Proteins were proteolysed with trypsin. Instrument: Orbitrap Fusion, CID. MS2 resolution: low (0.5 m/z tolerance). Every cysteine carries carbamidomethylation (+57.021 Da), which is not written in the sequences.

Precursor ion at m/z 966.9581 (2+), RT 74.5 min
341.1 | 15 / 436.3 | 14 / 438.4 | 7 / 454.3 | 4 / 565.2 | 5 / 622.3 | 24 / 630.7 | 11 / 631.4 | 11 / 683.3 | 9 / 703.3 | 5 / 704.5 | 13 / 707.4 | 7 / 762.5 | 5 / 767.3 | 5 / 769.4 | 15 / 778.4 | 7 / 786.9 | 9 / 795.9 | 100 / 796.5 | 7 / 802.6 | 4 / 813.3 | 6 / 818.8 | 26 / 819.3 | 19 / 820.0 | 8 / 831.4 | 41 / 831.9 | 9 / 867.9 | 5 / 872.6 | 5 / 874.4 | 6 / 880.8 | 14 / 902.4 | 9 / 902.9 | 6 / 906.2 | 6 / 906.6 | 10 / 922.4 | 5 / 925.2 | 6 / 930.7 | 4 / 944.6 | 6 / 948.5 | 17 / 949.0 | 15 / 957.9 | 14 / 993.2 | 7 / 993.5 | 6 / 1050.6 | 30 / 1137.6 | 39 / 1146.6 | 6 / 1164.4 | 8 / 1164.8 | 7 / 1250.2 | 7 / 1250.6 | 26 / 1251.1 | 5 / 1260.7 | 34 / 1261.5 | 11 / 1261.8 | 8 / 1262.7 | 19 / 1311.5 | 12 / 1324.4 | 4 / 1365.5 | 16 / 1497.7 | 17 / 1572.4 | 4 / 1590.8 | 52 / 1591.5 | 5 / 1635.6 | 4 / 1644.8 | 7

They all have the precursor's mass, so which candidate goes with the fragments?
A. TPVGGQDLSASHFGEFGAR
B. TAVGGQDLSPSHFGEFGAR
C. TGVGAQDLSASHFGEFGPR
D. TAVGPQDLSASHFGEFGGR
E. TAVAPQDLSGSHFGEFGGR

Answer: E
The b and y ion matches total 3 for A, 3 for B, 2 for C, 13 for D and 20 for E.

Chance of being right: 0.99
Ion assignments: 436.3 is y4 | 565.2 is y5 | 622.3 is y6 | 683.3 is b7 or y13++ | 769.4 is y7 | 778.4 is b8-H2O | 786.9 is y15-H2O++ | 795.9 is y15++ | 796.5 is b8 | 831.4 is y16++ | 880.8 is y17++ | 906.6 is y8 | 922.4 is b10-H2O | 957.9 is p-H2O++ | 993.5 is y9 | 1050.6 is y10 | 1137.6 is y11 | 1146.6 is b12-H2O | 1250.6 is y12 | 1311.5 is b13 | 1365.5 is y13 | 1497.7 is b15 | 1590.8 is y15